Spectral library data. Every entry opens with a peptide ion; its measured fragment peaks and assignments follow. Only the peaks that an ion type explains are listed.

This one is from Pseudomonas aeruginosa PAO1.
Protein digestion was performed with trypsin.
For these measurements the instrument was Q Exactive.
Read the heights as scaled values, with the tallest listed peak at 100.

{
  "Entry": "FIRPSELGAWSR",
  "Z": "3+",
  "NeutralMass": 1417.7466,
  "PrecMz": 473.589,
  "ms2": [
  {"Mz": 158.092, "y": 10, "ann": "y1-17"},
  {"Mz": 159.091, "y": 40, "ann": "Imm-W"},
  {"Mz": 175.119, "y": 33, "ann": "y1"},
  {"Mz": 233.165, "y": 14, "ann": "a2"},
  {"Mz": 262.150, "y": 9, "ann": "y2"},
  {"Mz": 448.231, "y": 46, "ann": "y3"},
  {"Mz": 519.267, "y": 26, "ann": "y4"},
  {"Mz": 576.286, "y": 96, "ann": "y5"},
  {"Mz": 579.801, "y": 10, "ann": "y10^2"},
  {"Mz": 702.390, "y": 44, "ann": "a6"},
  {"Mz": 730.386, "y": 100, "ann": "b6"}
]
}
P(correct): 99%

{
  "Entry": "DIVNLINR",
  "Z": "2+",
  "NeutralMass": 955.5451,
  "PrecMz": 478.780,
  "ms2": [
  {"Mz": 158.091, "y": 2, "ann": "y1-17"},
  {"Mz": 175.118, "y": 16, "ann": "y1"},
  {"Mz": 186.122, "y": 1, "ann": "int(VN-28)"},
  {"Mz": 199.179, "y": 3, "ann": "int(LI-28)"},
  {"Mz": 200.139, "y": 4, "ann": "int(NL-28)"},
  {"Mz": 201.123, "y": 100, "ann": "a2"},
  {"Mz": 214.118, "y": 11, "ann": "int(VN)"},
  {"Mz": 227.175, "y": 1, "ann": "int(LI)"},
  {"Mz": 228.133, "y": 5, "ann": "int(NL)"},
  {"Mz": 229.117, "y": 31, "ann": "b2"},
  {"Mz": 272.134, "y": 7, "ann": "y2-17"},
  {"Mz": 289.161, "y": 9, "ann": "y2"},
  {"Mz": 327.200, "y": 7, "ann": "int(IVN)"},
  {"Mz": 328.185, "y": 2, "ann": "b3"},
  {"Mz": 341.217, "y": 1, "ann": "int(NLI)"},
  {"Mz": 385.217, "y": 4, "ann": "y3-17"},
  {"Mz": 402.245, "y": 20, "ann": "y3"},
  {"Mz": 515.329, "y": 19, "ann": "y4"},
  {"Mz": 612.342, "y": 7, "ann": "y5-17"},
  {"Mz": 629.370, "y": 53, "ann": "y5"},
  {"Mz": 711.412, "y": 5, "ann": "y6-17"},
  {"Mz": 728.439, "y": 49, "ann": "y6"}
]
}
P(correct): 99%

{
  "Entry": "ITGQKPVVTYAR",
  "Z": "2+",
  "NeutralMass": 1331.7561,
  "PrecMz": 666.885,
  "ms2": [
  {"Mz": 158.092, "y": 2, "ann": "y1-17"},
  {"Mz": 159.076, "y": 2, "ann": "int(TG)"},
  {"Mz": 175.119, "y": 5, "ann": "y1"},
  {"Mz": 186.087, "y": 5, "ann": "int(GQ)"},
  {"Mz": 187.144, "y": 9, "ann": "a2"},
  {"Mz": 197.128, "y": 5, "ann": "b2-18"},
  {"Mz": 215.139, "y": 14, "ann": "b2"},
  {"Mz": 229.129, "y": 1, "ann": "y2-17"},
  {"Mz": 254.149, "y": 4, "ann": "b3-18"},
  {"Mz": 257.161, "y": 2, "ann": "int(QK)"},
  {"Mz": 287.135, "y": 10, "ann": "int(TGQ)"},
  {"Mz": 296.197, "y": 2, "ann": "int(PVV)"},
  {"Mz": 314.182, "y": 3, "ann": "int(GQK)"},
  {"Mz": 372.223, "y": 3, "ann": "a4"},
  {"Mz": 382.208, "y": 1, "ann": "b4-18"},
  {"Mz": 397.244, "y": 2, "ann": "int(PVVT)"},
  {"Mz": 400.218, "y": 6, "ann": "b4"},
  {"Mz": 403.231, "y": 2, "ann": "y7^2"},
  {"Mz": 409.218, "y": 2, "ann": "y3"},
  {"Mz": 467.279, "y": 3, "ann": "y8^2"},
  {"Mz": 510.263, "y": 4, "ann": "y4"},
  {"Mz": 528.315, "y": 2, "ann": "b5"},
  {"Mz": 559.816, "y": 4, "ann": "y10^2"},
  {"Mz": 609.334, "y": 5, "ann": "y5"},
  {"Mz": 610.342, "y": 12, "ann": "y11^2"},
  {"Mz": 657.883, "y": 2, "ann": "parent-18^2"},
  {"Mz": 708.396, "y": 3, "ann": "y6"},
  {"Mz": 787.440, "y": 1, "ann": "y7-18"},
  {"Mz": 788.431, "y": 4, "ann": "y7-17"},
  {"Mz": 805.455, "y": 100, "ann": "y7"},
  {"Mz": 933.550, "y": 14, "ann": "y8"},
  {"Mz": 1061.606, "y": 2, "ann": "y9"},
  {"Mz": 1118.632, "y": 11, "ann": "y10"},
  {"Mz": 1219.684, "y": 2, "ann": "y11"}
]
}
P(correct): 99%

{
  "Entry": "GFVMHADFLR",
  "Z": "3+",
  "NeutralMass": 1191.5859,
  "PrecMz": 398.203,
  "ms2": [
  {"Mz": 175.118, "y": 17, "ann": "y1"},
  {"Mz": 177.102, "y": 100, "ann": "a2"},
  {"Mz": 205.097, "y": 12, "ann": "b2"},
  {"Mz": 209.103, "y": 9, "ann": "int(HA)"},
  {"Mz": 269.106, "y": 13, "ann": "int(MH)"},
  {"Mz": 379.700, "y": 70, "ann": "y6^2"},
  {"Mz": 435.272, "y": 13, "ann": "y3"},
  {"Mz": 550.298, "y": 20, "ann": "y4"},
  {"Mz": 621.332, "y": 83, "ann": "y5"},
  {"Mz": 758.393, "y": 22, "ann": "y6"}
]
}
P(correct): 99%

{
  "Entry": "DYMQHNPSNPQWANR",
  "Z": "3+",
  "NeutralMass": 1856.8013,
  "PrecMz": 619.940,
  "ms2": [
  {"Mz": 175.119, "y": 22, "ann": "y1"},
  {"Mz": 198.123, "y": 7, "ann": "int(PQ-28)"},
  {"Mz": 226.118, "y": 31, "ann": "int(PQ)"},
  {"Mz": 251.102, "y": 79, "ann": "a2"},
  {"Mz": 272.135, "y": 9, "ann": "y2-17"},
  {"Mz": 279.096, "y": 27, "ann": "b2"},
  {"Mz": 360.198, "y": 37, "ann": "y3"},
  {"Mz": 377.687, "y": 9, "ann": "y6-17^2"},
  {"Mz": 386.197, "y": 29, "ann": "y6^2"},
  {"Mz": 546.276, "y": 100, "ann": "y4"},
  {"Mz": 657.305, "y": 20, "ann": "y5-17"},
  {"Mz": 674.331, "y": 32, "ann": "y5"},
  {"Mz": 675.253, "y": 10, "ann": "b5"},
  {"Mz": 771.388, "y": 99, "ann": "y6"},
  {"Mz": 789.300, "y": 45, "ann": "b6"},
  {"Mz": 885.432, "y": 21, "ann": "y7"}
]
}
P(correct): 99%